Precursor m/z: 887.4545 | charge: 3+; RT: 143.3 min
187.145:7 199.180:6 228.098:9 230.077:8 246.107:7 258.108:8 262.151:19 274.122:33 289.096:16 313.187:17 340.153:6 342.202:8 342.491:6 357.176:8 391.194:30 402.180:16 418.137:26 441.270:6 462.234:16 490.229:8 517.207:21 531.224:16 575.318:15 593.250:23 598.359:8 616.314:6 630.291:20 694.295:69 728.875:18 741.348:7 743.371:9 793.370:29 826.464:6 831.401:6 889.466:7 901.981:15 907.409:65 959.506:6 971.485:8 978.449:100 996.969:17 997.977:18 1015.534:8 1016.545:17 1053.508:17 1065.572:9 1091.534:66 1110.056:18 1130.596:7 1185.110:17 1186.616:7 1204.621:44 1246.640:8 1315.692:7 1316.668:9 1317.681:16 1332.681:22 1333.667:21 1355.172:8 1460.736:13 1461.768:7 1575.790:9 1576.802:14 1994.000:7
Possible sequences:
- IC[Carbamidomethyl]QEVLDLLDKQ[Deamidated]LLANVTSDESR, probability 95%
Modified residues: carbamidomethylation on C2 and deamidation on Q12 | Calculated monoisotopic mass: 2659.3375 Da | Cleavages seen: 19 of 22 | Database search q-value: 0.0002 | Protein: YWHAB_Q_Z (MEDL_42393, A0A8S3TGS3) | Location: 101-123 | Species: Mytilus edulis | Order not shown by the fragments: I1-C2, S19-D20, S22-R23
Matched peaks: 262.151 y2, 391.194 y3, 593.250 y5, 694.295 y6, 793.370 y7, 907.409 y8, 978.449 y9, 1091.534 y10, 1204.621 y11, 1333.667 y12, 1461.768 y13, 1576.802 y14, 901.981 y16(2+), 959.506 y17(2+), 1065.572 y19(2+), 274.122 b2, 402.180 b3, 531.224 b4, 630.291 b5, 743.371 b6, 971.485 b8, 728.875 b12(2+), 1186.616 y11-18, 1185.110 y21-18(2+), 258.108 int(QE), 289.096 int(C[Carbamidomethyl]Q), 342.202 int(EVL), 357.176 int(QEV), 418.137 int(C[Carbamidomethyl]QE), 441.270 int(VLDL), 517.207 int(C[Carbamidomethyl]QEV)

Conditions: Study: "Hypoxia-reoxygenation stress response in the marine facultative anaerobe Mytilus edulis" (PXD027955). Source organism: Mytilus edulis. Sample conditions: material: digestive gland mitochondria; extract: phosphoprotein enrichment; treatment: hypoxia-reoxygenation (10 min anoxia, 15 min reoxygenation). The proteins underwent trypsin digestion. Instrument | Q Exactive.